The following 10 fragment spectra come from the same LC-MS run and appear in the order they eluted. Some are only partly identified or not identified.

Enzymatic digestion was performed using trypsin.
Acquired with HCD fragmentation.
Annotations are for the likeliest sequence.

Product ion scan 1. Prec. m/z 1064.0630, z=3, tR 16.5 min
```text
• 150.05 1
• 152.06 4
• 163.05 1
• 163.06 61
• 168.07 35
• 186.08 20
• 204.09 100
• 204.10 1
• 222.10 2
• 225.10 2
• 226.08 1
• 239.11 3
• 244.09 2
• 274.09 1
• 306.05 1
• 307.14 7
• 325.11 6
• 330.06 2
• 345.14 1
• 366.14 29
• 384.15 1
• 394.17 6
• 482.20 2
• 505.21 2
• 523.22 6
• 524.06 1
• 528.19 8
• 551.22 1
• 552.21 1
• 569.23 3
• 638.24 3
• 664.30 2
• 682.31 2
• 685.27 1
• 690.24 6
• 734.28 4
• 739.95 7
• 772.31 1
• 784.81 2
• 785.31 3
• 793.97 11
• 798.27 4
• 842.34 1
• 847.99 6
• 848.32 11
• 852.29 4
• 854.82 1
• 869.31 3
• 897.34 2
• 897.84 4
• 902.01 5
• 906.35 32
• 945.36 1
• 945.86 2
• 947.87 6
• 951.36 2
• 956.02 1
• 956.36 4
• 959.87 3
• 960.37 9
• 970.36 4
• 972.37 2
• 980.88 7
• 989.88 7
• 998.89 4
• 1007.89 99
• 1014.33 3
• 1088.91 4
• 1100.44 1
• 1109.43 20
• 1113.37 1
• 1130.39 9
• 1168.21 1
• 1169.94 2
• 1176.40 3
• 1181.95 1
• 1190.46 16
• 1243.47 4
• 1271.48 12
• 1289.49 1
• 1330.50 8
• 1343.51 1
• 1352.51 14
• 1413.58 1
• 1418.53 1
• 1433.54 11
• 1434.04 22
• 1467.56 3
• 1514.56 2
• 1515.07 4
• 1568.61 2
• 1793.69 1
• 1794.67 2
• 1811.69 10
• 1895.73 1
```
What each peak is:
ion	m/z
ox HexNAc-2H2O	168.07
ox HexNAc-H2O	186.08
ox HexNAc	204.09
int HS	225.10
b2-18	226.08
int TH	239.11
b2	244.09
y2	307.14
b3	345.14
ox HexHexNAc	366.14
y3	394.17
b4	482.20
y4-18	505.21
y4	523.22
ox Hex2HexNAc	528.19
b5-18	551.22
b5	569.23
y5	638.24
b6-18	664.30
b6	682.31
y12^2	734.28
Y2^3	739.95
y13^2	784.81
y13^2 isotope	785.31
Y3^3	793.97
y6	798.27
b7	842.34
Y4^3	847.99
Y4^3 isotope	848.32
y7	869.31
Y5^3	902.01
Y0^2	906.35
y8	970.36
Y1^2	1007.89
Y2^2	1109.43
y9-17	1113.37
y9	1130.39
Y3^2	1190.46
y10	1243.47
b11-18	1271.48
b11	1289.49
y11	1330.50
Y5^2	1352.51
b12	1418.53
y12	1467.56
y13	1568.61
Y0	1811.69
Matches:
* N[Glycan:HexNAc2Hex6]ETHSIC[Carbamidomethyl]TAC[Carbamidomethyl]DESC[Carbamidomethyl]K (90%)
Modified residues: an N-glycan of composition HexNAc2Hex6 on N1, carbamidomethylation on C7, carbamidomethylation on C10 and carbamidomethylation on C14
Calculated monoisotopic mass: 3189.1677 Da
Error: -0.2 ppm
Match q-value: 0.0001

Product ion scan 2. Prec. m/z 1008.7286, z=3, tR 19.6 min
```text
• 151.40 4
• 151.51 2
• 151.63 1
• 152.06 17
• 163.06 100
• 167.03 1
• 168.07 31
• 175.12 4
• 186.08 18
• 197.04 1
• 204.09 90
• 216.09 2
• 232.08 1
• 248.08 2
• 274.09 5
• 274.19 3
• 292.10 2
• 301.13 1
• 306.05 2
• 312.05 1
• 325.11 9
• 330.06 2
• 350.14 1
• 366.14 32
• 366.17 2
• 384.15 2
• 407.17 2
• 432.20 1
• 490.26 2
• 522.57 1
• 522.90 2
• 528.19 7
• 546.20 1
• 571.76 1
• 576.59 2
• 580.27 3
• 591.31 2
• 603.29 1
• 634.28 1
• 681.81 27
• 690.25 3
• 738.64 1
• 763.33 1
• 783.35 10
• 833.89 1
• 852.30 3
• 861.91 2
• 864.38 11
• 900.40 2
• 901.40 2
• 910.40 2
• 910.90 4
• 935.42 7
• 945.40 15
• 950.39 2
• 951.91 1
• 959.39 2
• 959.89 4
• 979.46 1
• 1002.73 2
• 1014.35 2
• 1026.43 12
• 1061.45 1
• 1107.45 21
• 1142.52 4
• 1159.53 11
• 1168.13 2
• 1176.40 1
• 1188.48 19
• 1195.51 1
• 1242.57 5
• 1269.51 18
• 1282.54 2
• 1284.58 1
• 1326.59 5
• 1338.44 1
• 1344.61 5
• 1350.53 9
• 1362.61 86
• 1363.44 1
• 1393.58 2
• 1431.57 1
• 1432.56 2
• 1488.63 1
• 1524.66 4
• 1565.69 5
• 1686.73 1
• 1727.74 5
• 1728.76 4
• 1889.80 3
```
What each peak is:
ion	m/z
ox HexNAc-2H2O	168.07
y1	175.12
ox HexNAc-H2O	186.08
ox HexNAc	204.09
y2	274.19
ox HexHexNAc	366.14
b3	384.15
y4	490.26
Y2^3	522.57
Y2^3 isotope	522.90
ox Hex2HexNAc	528.19
Y3^3	576.59
Y0^2	580.27
y5	591.31
Y1^2	681.81
Y2^2	783.35
Y3^2	864.38
Y4^2	945.40
y9-17	979.46
Y5^2	1026.43
Y0	1159.53
Y1	1362.61
Y2	1565.69
Y3	1727.74
Y4	1889.80
Matches:
* YGYANTSEVR carrying about 1865 Da of N-glycan of unsettled composition (90%)

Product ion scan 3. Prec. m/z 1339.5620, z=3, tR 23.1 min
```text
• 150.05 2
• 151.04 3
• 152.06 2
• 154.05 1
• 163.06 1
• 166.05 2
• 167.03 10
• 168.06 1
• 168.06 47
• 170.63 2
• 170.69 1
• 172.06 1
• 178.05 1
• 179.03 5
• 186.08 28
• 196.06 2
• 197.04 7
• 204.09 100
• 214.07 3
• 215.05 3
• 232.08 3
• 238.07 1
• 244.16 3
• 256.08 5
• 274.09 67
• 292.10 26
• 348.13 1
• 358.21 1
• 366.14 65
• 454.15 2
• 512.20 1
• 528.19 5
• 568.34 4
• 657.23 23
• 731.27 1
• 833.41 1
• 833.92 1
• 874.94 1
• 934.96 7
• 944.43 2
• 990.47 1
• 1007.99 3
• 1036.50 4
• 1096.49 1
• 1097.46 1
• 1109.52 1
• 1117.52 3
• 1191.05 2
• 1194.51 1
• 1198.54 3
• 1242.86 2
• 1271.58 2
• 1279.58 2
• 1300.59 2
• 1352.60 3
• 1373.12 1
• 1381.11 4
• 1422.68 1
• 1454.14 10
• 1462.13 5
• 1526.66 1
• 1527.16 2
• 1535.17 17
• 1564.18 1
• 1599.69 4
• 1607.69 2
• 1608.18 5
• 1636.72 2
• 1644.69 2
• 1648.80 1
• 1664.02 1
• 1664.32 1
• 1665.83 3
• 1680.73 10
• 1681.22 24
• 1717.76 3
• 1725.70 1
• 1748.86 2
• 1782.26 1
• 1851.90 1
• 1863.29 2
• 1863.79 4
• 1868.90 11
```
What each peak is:
ion	m/z
ox HexNAc-2H2O	168.06
ox HexNAc-H2O	186.08
ox HexNAc	204.09
y2	244.16
ox NeuAc-H2O	274.09
ox NeuAc	292.10
y3	358.21
ox HexHexNAc	366.14
ox HexHexNAcFuc	512.20
ox Hex2HexNAc	528.19
y5	568.34
ox HexHexNAcNeuAc	657.23
Y0^2	833.41
Y0^2 isotope	833.92
Y1^2	934.96
b9-17	944.43
Y1+Fuc^2	1007.99
Y2^2	1036.50
Y2+Fuc^2	1109.52
Y3^2	1117.52
Y4^2	1198.54
Y5^2	1279.58
b13	1422.68
Y0	1665.83
Y1	1868.90
Matches:
* VTGLN[Glycan:HexNAc4Hex5Fuc1NeuAc2]C[Carbamidomethyl]TTNHPINPK (90%)
Modified residues: an N-glycan of composition HexNAc4Hex5Fuc1NeuAc2 on N5 and carbamidomethylation on C6
Calculated monoisotopic mass: 4015.6608 Da
Error: +0.8 ppm
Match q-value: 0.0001

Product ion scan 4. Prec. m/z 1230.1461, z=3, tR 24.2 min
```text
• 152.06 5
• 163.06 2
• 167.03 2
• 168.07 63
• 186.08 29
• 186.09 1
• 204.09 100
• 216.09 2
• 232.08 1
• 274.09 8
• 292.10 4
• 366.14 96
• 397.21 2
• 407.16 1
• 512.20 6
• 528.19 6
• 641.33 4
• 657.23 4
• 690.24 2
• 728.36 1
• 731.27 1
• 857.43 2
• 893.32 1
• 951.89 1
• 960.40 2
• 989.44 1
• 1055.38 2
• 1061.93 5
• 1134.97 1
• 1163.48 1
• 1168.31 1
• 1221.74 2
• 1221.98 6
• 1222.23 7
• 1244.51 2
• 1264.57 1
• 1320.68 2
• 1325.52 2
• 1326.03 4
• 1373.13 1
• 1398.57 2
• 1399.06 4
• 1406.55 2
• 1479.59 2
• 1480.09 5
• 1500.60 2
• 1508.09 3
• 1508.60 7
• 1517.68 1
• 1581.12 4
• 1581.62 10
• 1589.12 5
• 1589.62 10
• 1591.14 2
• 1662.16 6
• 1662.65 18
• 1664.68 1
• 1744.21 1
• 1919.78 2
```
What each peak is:
ion	m/z
ox HexNAc-2H2O	168.07
ox HexNAc-H2O	186.08
ox HexNAc	204.09
ox HexHexNAc	366.14
y3	397.21
ox HexHexNAcFuc	512.20
ox Hex2HexNAc	528.19
y5	641.33
y6	728.36
Y0^2	960.40
y8	989.44
Y1^2	1061.93
Y1+Fuc^2	1134.97
Y2^2	1163.48
Y3^2	1244.51
Y4^2	1325.52
Y4^2 isotope	1326.03
Y5^2	1406.55
Y0	1919.78
Matches:
* NPC[Carbamidomethyl]TSEQNC[Carbamidomethyl]TSPFSYK plus an N-glycan near 1769 Da; its composition is open (90%)

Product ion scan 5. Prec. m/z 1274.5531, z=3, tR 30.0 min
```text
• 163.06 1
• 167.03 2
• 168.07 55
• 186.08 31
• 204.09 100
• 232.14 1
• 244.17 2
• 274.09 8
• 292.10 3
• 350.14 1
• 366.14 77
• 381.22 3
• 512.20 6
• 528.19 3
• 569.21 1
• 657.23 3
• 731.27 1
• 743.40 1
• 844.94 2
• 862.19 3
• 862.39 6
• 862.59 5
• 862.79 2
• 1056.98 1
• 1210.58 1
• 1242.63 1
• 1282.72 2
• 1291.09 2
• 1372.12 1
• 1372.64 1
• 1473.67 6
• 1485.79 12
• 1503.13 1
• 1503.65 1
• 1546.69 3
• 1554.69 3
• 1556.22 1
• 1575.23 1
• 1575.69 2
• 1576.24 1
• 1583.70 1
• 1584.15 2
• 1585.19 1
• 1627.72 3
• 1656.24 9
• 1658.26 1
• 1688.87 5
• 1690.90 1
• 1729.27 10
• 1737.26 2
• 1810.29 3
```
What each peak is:
ion	m/z
ox HexNAc-2H2O	168.07
ox HexNAc-H2O	186.08
ox HexNAc	204.09
y2	244.17
ox NeuAc-H2O	274.09
ox NeuAc	292.10
ox HexHexNAc	366.14
y3	381.22
ox HexHexNAcFuc	512.20
ox Hex2HexNAc	528.19
ox HexHexNAcNeuAc	657.23
Y1^2	743.40
Y2^2	844.94
Y0	1282.72
Y1	1485.79
Y2	1688.87
Matches:
* AEFNITLIHPK, glycosylated (about 2538 Da of glycan, composition uncertain), taking the precursor as the M+1 isotope peak (90%)

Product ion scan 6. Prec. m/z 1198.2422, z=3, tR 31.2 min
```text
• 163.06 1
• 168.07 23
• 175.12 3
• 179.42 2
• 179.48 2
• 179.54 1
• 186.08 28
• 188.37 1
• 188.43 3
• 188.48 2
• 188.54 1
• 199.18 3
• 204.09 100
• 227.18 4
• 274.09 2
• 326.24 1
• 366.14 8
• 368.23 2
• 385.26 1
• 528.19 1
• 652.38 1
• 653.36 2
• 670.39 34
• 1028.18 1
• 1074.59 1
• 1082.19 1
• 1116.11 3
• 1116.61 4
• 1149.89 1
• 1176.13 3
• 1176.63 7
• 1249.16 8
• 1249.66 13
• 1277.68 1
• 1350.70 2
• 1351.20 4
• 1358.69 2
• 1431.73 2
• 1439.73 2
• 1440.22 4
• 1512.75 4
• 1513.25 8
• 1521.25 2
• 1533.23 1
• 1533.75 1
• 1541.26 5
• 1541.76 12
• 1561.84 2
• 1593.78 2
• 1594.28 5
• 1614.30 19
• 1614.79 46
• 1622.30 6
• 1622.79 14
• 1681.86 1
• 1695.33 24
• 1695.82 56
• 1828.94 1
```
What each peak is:
ion	m/z
ox HexNAc-2H2O	168.07
y1	175.12
ox HexNAc-H2O	186.08
a2	199.18
ox HexNAc	204.09
b2	227.18
b3	326.24
ox HexHexNAc	366.14
y3-17	368.23
y3	385.26
ox Hex2HexNAc	528.19
y6-18	652.38
y6-17	653.36
y6	670.39
Y0^2	1074.59
Y1^2	1176.13
Y1^2 isotope	1176.63
Y1+Fuc^2	1249.16
Y1+Fuc^2 isotope	1249.66
Y2^2	1277.68
Y2+Fuc^2	1350.70
Y2+Fuc^2 isotope	1351.20
Y3^2	1358.69
Y4^2	1439.73
Y4^2 isotope	1440.22
Matches:
* IIVPLNNREN[Glycan:HexNAc4Hex3Fuc1]ISDPTSPLR (90%)
Modified residues: an N-glycan of composition HexNAc4Hex3Fuc1 on N10
Calculated monoisotopic mass: 3591.7037 Da
Error: +0.3 ppm
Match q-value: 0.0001

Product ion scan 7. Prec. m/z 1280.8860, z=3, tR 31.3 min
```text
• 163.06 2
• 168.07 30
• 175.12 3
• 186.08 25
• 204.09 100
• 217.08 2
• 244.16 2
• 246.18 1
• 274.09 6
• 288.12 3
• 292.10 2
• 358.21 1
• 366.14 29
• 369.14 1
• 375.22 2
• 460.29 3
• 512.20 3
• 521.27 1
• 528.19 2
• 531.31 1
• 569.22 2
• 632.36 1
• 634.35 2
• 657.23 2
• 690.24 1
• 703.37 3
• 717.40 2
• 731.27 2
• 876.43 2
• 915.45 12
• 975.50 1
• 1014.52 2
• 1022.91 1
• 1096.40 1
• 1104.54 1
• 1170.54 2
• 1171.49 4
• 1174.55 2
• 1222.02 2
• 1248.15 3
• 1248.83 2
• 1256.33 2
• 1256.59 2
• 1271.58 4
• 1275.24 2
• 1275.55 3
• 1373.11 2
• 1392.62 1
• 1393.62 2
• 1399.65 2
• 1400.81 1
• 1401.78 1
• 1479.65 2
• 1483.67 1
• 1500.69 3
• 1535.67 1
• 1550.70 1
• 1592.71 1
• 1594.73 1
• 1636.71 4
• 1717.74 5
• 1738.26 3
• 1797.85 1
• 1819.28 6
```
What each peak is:
ion	m/z
ox HexNAc-2H2O	168.07
y1	175.12
ox HexNAc-H2O	186.08
ox HexNAc	204.09
int DT	217.08
a3	244.16
int DTA	288.12
ox HexHexNAc	366.14
y4	460.29
ox Hex2HexNAc	528.19
y6	703.37
y8	915.45
y9	1014.52
y10	1174.55
Y1^2	1271.58
Y2^2	1373.11
y12	1392.62
y12 isotope	1393.62
y13	1479.65
y14	1550.70
b15	1636.71
Matches:
* GLTFQQNASSMC[Carbamidomethyl]VPDQDTAIR with an N-glycan of about 1502 Da, composition not settled (90%)

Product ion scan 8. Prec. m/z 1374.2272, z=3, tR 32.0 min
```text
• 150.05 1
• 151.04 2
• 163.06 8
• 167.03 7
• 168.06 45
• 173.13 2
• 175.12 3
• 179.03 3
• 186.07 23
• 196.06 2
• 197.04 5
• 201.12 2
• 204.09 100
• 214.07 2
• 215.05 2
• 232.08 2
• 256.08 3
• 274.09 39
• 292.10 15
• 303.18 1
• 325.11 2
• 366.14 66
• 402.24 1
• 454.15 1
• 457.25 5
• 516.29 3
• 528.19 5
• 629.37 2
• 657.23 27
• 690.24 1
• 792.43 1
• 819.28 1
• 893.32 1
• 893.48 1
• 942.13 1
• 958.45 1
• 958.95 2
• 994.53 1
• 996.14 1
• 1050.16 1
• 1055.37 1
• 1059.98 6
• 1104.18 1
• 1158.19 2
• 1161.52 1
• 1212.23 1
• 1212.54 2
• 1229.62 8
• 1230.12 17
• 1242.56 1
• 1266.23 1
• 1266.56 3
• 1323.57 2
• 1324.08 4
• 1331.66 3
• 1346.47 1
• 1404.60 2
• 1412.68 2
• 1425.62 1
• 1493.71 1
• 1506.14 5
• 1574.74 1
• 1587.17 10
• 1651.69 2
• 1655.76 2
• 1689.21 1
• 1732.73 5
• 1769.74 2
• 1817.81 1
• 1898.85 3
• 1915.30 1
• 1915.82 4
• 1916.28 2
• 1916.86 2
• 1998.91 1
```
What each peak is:
ion	m/z
ox HexNAc-2H2O	168.06
y1	175.12
ox HexNAc-H2O	186.07
ox HexNAc	204.09
ox NeuAc-H2O	274.09
ox NeuAc	292.10
y2	303.18
ox HexHexNAc	366.14
y3	402.24
y4	516.29
ox Hex2HexNAc	528.19
y5	629.37
ox HexHexNAcNeuAc	657.23
y6	792.43
y7	893.48
Y0^2	958.45
Y0^2 isotope	958.95
y8	994.53
Y1^2	1059.98
Y2^2	1161.52
Y3^2	1242.56
Y4^2	1323.57
Y4^2 isotope	1324.08
Y5^2	1404.60
y13-17	1655.76
Matches:
* QDQC[Carbamidomethyl]IYN[Glycan:HexNAc4Hex5NeuAc2]TTYLNVQR (90%)
Modified residues: carbamidomethylation on C4 and an N-glycan of composition HexNAc4Hex5NeuAc2 on N7
Calculated monoisotopic mass: 4119.6619 Da
Error: -0.5 ppm
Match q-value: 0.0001

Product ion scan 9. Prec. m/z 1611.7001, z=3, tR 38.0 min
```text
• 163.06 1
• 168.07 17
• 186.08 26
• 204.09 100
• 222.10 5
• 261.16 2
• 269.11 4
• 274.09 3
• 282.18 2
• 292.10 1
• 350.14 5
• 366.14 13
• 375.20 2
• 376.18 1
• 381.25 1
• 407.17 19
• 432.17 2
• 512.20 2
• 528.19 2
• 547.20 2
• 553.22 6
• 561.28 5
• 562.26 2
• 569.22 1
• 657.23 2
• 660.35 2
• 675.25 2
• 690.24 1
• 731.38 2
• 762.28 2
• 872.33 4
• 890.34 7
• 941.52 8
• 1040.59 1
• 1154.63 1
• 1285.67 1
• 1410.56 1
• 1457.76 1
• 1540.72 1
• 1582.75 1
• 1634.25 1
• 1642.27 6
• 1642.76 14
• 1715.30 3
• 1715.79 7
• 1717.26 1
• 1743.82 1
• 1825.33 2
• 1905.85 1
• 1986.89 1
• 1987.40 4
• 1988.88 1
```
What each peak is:
ion	m/z
ox HexNAc-2H2O	168.07
ox HexNAc-H2O	186.08
ox HexNAc	204.09
y3	261.16
b2	269.11
int PIA	282.18
ox HexHexNAc	366.14
y4	375.20
int VPIA	381.25
b3	432.17
ox HexHexNAcFuc	512.20
ox Hex2HexNAc	528.19
b4	547.20
y5	561.28
y6	660.35
b5	675.25
y7	731.38
b6	762.28
b7-18	872.33
b7	890.34
y9	941.52
y10	1040.59
y11	1154.63
y12	1285.67
b11	1410.56
y14	1457.76
Y0^2	1540.72
Y1^2	1642.27
Y1^2 isotope	1642.76
Y4^2	1905.85
Y5^2	1986.89
Y5^2 isotope	1987.40
Matches:
* MHYDQSQPPYYNVTAMNVPIAVWNGGK, glycosylated (about 1753 Da of glycan, composition uncertain) (90%)

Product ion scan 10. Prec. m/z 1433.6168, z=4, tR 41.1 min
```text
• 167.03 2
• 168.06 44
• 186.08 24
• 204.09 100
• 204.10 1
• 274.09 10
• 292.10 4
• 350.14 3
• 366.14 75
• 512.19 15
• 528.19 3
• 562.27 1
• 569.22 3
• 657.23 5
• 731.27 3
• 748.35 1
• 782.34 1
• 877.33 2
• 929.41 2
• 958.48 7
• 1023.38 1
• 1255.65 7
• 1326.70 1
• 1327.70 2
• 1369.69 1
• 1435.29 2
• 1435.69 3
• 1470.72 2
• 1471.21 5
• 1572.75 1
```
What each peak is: none
Matches: unidentified